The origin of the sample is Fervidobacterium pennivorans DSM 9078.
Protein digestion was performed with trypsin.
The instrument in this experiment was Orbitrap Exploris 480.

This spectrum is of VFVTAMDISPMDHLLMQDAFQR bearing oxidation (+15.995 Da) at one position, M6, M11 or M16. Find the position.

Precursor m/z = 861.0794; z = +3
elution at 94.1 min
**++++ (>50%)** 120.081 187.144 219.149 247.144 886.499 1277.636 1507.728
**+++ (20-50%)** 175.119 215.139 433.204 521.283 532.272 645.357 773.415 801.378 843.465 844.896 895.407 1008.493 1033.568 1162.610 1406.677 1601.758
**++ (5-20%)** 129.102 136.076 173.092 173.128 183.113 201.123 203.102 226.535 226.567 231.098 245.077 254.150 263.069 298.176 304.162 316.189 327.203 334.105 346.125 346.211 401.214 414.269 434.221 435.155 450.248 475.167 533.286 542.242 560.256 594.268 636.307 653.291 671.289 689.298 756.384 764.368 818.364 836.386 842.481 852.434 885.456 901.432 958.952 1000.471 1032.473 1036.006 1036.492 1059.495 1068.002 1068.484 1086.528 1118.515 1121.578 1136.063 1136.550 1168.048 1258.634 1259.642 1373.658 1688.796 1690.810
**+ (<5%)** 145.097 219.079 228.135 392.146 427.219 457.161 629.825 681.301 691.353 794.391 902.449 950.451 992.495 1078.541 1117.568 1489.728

M6 fits y13²⁺ at 801.378, y14²⁺ at 844.896 and y13 at 1601.758; the alternative, M11, fails to. Compatible with y13²⁺ at 801.378, y7 at 895.407 and y8 at 1008.493: M6. Not compatible: M16. The modified residue is M6: VFVTAM(+15.99)DISPMDHLLMQDAFQR.

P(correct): 0.99
What each peak is: y1 +R at 175.119, y3 +FQ at 450.248, y4 +A at 521.283, y5 +D at 636.307, y6 +Q at 764.368, y7 +M at 895.407, y8 +L at 1008.493, y9 +L at 1121.578, y10 +H at 1258.634, y10²⁺ at 629.825, y11 +D at 1373.658, y13 +PM at 1601.758, y13²⁺ at 801.378, y14 +S at 1688.796, y14²⁺ at 844.896, y15²⁺ +I at 901.432, y16²⁺ +D at 958.952, y17²⁺ +M(+15.99) at 1032.473, y18²⁺ +A at 1068.002, y19²⁺ +T at 1118.515, y20²⁺ +V at 1168.048, b2 +VF at 247.144, b3 +V at 346.211, y14-NH3²⁺ at 836.386, y16-NH3²⁺ at 950.451, y17-CH4SO²⁺ at 1000.471, a2 at 219.149, internal ISP at 298.176, internal AM(+15.99)D at 334.105, internal TAM(+15.99)D at 435.155, internal PMDHL at 594.268, imm. F at 120.081, y10 isotope at 1259.642
Further peaks fit a co-eluting peptide: TLTEDEFLQLVEER [z=2] - b2 at 215.139, y2 at 304.162, b3 at 316.189, y3 at 433.204, y4 at 532.272, b5 at 560.256, y5 at 645.357, b6 at 689.298, y6 at 773.415, y7 at 886.499, y8 at 1033.568, y9 at 1162.610, y10 at 1277.636, y11 at 1406.677, y12 at 1507.728